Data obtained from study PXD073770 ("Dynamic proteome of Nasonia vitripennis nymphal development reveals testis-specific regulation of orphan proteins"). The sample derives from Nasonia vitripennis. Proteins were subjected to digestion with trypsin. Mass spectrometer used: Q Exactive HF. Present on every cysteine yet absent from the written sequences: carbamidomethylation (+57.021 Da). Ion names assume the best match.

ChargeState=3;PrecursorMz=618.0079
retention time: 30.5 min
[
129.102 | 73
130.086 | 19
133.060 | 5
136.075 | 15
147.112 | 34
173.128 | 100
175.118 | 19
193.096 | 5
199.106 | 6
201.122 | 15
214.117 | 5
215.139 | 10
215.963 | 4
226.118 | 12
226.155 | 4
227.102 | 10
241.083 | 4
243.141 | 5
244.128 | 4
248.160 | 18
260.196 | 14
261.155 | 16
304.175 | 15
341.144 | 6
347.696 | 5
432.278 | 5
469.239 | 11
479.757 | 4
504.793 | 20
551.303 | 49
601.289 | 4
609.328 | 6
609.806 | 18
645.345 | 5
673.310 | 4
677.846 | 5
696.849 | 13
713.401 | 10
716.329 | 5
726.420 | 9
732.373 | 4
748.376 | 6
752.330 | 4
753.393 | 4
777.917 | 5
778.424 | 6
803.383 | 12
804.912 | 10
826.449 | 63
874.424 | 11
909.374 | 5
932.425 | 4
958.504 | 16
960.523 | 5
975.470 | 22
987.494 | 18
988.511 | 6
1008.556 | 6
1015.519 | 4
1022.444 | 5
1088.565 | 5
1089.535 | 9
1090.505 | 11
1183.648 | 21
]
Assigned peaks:
y1: 147.11
y2: 260.20
y6: 748.38
y8: 958.50
y8(2+): 479.76
y10: 1183.65
y12(2+): 713.40
y13(2+): 777.92
y14(2+): 826.45
y14(3+): 551.30
b2: 201.12
y1-H2O: 129.10
y1-NH3: 130.09
a2: 173.13
int. PEN: 341.14
int. PENK: 469.24
y13(2+)+i: 778.42
Peptide call: SLPENKPKPLTEEELK (prob. 0.99)
Precursor error: +1.6 ppm; Cleavages seen: 8 of 15; Neutral mass: 1851.002 Da; Order not shown by the fragments: S1-L2, N5-K6, P7-K8, P9-L10, T11-E14